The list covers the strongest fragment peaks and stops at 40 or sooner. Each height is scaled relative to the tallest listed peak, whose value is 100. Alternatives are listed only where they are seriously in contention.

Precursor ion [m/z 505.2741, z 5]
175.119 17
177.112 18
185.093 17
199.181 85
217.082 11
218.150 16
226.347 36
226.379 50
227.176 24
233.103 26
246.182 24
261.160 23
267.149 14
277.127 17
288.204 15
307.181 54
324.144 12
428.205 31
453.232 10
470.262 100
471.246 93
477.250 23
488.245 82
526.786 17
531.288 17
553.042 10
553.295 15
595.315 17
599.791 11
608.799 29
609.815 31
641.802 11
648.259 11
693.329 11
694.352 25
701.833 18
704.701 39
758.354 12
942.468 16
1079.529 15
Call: LISPPTNFNHLVHVGPAN[Deamidated]GRPGAR
Assignment confidence: 0.90
Next best: n/a
Precursor error: +1.5 ppm | Share of listed intensity explained: 25% | Bonds covered: 7 of 23 | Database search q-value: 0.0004 | Protein: Serine/threonine-protein kinase MRCK gamma (CDC42BPG, Q6DT37) | Position in protein: 1436-1459 | Protein's organism: Homo sapiens | Neutral mass: 2521.334 Da
Marked peaks:
175.119 17 = y1
177.112 18 = none
185.093 17 = none
199.181 85 = a2
217.082 11 = none
218.150 16 = none
226.347 36 = none
226.379 50 = none
227.176 24 = b2
233.103 26 = none
246.182 24 = none
261.160 23 = none
267.149 14 = none
277.127 17 = none
288.204 15 = none
307.181 54 = y6^2+
324.144 12 = none
428.205 31 = none
453.232 10 = none
470.262 100 = none
471.246 93 = none
477.250 23 = y10^2+
488.245 82 = none
526.786 17 = y11^2+
531.288 17 = none
553.042 10 = none
553.295 15 = none
595.315 17 = y12^2+
599.791 11 = none
608.799 29 = none
609.815 31 = none
641.802 11 = none
648.259 11 = none
693.329 11 = none
694.352 25 = none
701.833 18 = none
704.701 39 = y20^3+
758.354 12 = none
942.468 16 = none
1079.529 15 = none

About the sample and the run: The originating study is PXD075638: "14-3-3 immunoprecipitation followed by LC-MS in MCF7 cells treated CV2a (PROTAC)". Sample source (organism): Homo sapiens. Sample conditions: strain: MCF7; material: cells; extract: pan-14-3-3 immunoprecipitation. Proteins were subjected to digestion with trypsin. Fragmentation was carried out by HCD, with Orbitrap Exploris 480 as the instrument.